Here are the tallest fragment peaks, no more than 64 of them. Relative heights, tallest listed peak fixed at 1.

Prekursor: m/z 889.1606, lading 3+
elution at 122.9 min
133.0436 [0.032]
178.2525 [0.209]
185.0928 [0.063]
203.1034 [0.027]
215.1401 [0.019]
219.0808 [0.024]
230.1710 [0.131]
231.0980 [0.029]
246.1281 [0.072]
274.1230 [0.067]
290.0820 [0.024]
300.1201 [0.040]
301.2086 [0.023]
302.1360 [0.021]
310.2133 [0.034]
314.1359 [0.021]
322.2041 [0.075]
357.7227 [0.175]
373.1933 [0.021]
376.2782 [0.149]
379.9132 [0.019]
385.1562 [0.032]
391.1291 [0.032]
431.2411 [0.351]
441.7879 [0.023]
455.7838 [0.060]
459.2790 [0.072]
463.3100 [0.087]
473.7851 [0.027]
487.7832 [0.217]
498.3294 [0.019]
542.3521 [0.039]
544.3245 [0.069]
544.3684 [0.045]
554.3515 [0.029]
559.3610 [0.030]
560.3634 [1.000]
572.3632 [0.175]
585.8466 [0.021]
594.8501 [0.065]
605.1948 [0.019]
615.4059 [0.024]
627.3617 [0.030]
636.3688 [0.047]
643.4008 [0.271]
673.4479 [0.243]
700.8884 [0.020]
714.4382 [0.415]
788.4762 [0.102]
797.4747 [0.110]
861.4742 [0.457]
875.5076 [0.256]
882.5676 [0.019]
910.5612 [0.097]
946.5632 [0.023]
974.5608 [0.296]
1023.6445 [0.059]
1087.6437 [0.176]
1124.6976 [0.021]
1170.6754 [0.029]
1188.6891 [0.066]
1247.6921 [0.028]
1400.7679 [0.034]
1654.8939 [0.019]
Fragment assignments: 376.2782 y1 +K[TMT6plex], 463.3100 y2 +S, 560.3634 y3 +P, 673.4479 y4 +I, 788.4762 y5 +D, 875.5076 y6 +S, 1247.6921 y9 +C[Carbamidomethyl]LV, 301.2086 b1 +[TMT6plex]-A, 459.2790 b3 +AS, 572.3632 b4 +I, 643.4008 b5 +A, 714.4382 b6 +A, 861.4742 b7 +M[Oxidation], 974.5608 b8 +L, 1087.6437 b9 +L, 1188.6891 b10 +T, 542.3521 y3-H2O, 554.3515 b4-H2O, 797.4747 b7-CH4SO, 910.5612 b8-CH4SO, 1023.6445 b9-CH4SO, 1124.6976 b10-CH4SO, 1170.6754 b10-H2O, 1400.7679 b12-H2O, 544.3684 a4, 615.4059 a5, 946.5632 a8, 185.0928 int PS, 203.1034 int TT, 215.1401 int LT, 219.0808 int AM[Oxidation], 231.0980 int TE, 246.1281 int C[Carbamidomethyl]L-CO, 274.1230 int C[Carbamidomethyl]L, 290.0820 int EC[Carbamidomethyl], 302.1360 int VSD, 373.1933 int C[Carbamidomethyl]LV, 391.1291 int TEC[Carbamidomethyl], 133.0436 immonium C(cam), 230.1710 whole tag
Plausible peptides:
1) [TMT6plex]-AASIAAM[Oxidation]LLTTEC[Carbamidomethyl]LVSDIPSK[TMT6plex] (very likely)
Modified residues: a TMT 6/10/11-plex tag on the N-terminus, oxidation on M7, carbamidomethylation on C13 and a TMT 6/10/11-plex tag on K21 | Molecular formula: C110[13C]8H203N25[15N]2O37S2 | Backbone bonds with an ion: 16 of 20 | Species: Desulfitobacterium hafniense | Observed mass: 2664.460 Da

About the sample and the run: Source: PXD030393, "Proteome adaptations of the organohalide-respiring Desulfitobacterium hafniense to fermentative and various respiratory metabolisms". The sample was sourced from Desulfitobacterium hafniense DCB-2. Sample conditions: strain: DCB-2; material: cells; extract: OFF-Gel peptide fraction; fraction: 02. Protease for the digest: trypsin. The instrument in this experiment was Orbitrap Fusion Lumos; ions were fragmented by HCD.